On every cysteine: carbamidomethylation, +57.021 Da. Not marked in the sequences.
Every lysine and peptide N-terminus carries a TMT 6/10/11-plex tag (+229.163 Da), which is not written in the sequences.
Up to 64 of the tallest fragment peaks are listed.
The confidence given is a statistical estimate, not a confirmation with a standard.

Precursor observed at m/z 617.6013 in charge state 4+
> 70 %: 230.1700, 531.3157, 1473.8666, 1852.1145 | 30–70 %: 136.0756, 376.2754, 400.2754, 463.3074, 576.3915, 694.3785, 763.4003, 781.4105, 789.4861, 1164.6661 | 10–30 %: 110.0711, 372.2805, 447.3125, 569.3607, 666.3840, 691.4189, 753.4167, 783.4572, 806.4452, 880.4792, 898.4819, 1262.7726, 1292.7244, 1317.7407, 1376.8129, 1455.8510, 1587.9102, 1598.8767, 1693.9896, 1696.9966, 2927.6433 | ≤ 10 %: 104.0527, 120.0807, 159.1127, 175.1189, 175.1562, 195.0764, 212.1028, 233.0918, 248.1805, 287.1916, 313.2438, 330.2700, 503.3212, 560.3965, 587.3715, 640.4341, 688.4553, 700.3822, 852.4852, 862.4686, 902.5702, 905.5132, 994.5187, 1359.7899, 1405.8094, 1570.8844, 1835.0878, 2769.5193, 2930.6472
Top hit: GLMYSVNPNKVDDLSK
Reliability: 99%
Calculated mass: 2466.3761 Da
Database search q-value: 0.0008
Fragment annotation:
| m/z | ion |
|---|---|
| 104.05 | imm. M |
| 136.08 | imm. Y |
| 212.10 | int NP |
| 230.17 | whole tag |
| 287.19 | b1 |
| 372.28 | a2 |
| 376.28 | y1 |
| 400.28 | b2 |
| 463.31 | y2 |
| 503.32 | a3 |
| 531.32 | b3 |
| 569.36 | int PNK |
| 576.39 | y3 |
| 666.38 | a4 |
| 691.42 | y4 |
| 694.38 | b4 |
| 753.42 | a5 |
| 763.40 | b5-H2O |
| 781.41 | b5 |
| 783.46 | int PNKVD |
| 806.45 | y5 |
| 852.49 | a6 |
| 862.47 | b6-H2O |
| 880.48 | b6 |
| 898.48 | int PNKVDD |
| 905.51 | y6 |
| 994.52 | b7 |
| 1262.77 | y7 |
| 1359.79 | y8-NH3 |
| 1376.81 | y8 |
| 1455.85 | y9-H2O |
| 1473.87 | y9 |
| 1570.88 | y10-NH3 |
| 1587.91 | y10 |

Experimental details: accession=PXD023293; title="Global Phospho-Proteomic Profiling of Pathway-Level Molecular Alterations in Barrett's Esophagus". The origin of the sample is Homo sapiens. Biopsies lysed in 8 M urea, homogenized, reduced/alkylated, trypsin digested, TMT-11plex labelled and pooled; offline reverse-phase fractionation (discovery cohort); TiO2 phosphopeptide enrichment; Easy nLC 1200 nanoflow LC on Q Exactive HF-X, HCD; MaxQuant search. Sample conditions: material: esophageal biopsy; multiplexed: Barrett's esophagus, paired adjacent normal and non-Barrett's control biopsies. Proteins were digested with trypsin. Instrument: Q Exactive HF-X. Note that fragments of known charge are reported as if singly charged.